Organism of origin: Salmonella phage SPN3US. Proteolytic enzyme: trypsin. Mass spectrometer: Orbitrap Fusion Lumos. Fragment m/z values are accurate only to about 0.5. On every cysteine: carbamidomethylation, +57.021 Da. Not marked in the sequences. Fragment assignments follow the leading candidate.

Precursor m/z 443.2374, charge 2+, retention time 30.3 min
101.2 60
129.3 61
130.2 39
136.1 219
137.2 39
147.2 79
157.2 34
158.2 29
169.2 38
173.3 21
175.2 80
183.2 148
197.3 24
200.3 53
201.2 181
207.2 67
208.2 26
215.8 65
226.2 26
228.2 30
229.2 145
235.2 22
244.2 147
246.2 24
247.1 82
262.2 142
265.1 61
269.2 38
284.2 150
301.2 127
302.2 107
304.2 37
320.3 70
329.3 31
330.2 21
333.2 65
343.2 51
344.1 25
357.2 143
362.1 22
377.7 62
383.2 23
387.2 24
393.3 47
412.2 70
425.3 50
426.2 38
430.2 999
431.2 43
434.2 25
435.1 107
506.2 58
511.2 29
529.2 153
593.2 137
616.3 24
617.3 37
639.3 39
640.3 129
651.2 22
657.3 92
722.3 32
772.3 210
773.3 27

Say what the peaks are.
y1 +K = 147.2 | y2 +D = 262.2 | y3 +A = 333.2 | y4 +P = 430.2 | y5 +V = 529.2 | y6 +Q = 657.3 | y7 +D = 772.3 | b2 +LD = 229.2 | b3 +Q = 357.2 | y2-H2O = 244.2 | y4-H2O = 412.2 | y5-H2O = 511.2 | y6-H2O = 639.3 | y6-NH3 = 640.3 | b7-NH3 = 722.3 | a2 = 201.2 | parent-NH3²⁺ = 435.1 | y4+i = 431.2 | y7+i = 773.3

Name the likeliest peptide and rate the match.
  LDQVPADK (0.99)

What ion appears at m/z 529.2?
Peak m/z 529.2 -> y5: the last 5 residues (VPADK), charge 1+.

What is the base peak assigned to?
Ion y4 is the peak at m/z 430.2: the last 4 residues (PADK), charge 1+.